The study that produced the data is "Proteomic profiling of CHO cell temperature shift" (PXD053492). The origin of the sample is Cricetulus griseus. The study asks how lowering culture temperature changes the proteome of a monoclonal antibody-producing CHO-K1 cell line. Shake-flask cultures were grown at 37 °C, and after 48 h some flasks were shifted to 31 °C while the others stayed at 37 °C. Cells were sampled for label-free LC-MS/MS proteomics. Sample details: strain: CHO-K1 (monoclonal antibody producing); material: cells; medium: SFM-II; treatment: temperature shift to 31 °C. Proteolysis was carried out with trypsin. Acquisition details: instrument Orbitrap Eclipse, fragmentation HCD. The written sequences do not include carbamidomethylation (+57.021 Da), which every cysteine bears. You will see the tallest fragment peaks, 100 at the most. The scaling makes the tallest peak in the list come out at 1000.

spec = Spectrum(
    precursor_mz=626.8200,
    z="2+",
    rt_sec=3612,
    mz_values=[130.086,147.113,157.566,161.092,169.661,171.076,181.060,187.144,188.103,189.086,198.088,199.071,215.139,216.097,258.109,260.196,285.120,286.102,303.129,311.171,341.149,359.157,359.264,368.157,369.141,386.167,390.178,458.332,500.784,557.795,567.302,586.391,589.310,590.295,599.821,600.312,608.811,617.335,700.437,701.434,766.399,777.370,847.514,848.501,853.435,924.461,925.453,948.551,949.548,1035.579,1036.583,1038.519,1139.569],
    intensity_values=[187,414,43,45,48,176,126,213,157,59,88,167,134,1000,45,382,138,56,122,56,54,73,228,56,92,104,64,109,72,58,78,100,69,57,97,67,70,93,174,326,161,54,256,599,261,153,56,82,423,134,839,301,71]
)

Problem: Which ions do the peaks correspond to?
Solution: 130.086 = y1-NH3; 147.113 = y1; 187.144 = a2; 215.139 = b2; 311.171 = b3-H2O; 766.399 = y6; 853.435 = y7; 924.461 = y8; 1038.519 = y9; 1139.569 = y10

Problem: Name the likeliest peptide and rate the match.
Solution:
- LTNASFTEIEK (prob. 98%)
Further peaks fit a co-eluting peptide: TNSTFNQVVLK, 2+, precursor 625.84. Ions: 216.097 = b2; 260.196 = y2; 303.129 = b3; 359.264 = y3; 458.332 = y4; 586.391 = y5; 700.437 = y6; 948.551 = y8; 1035.579 = y9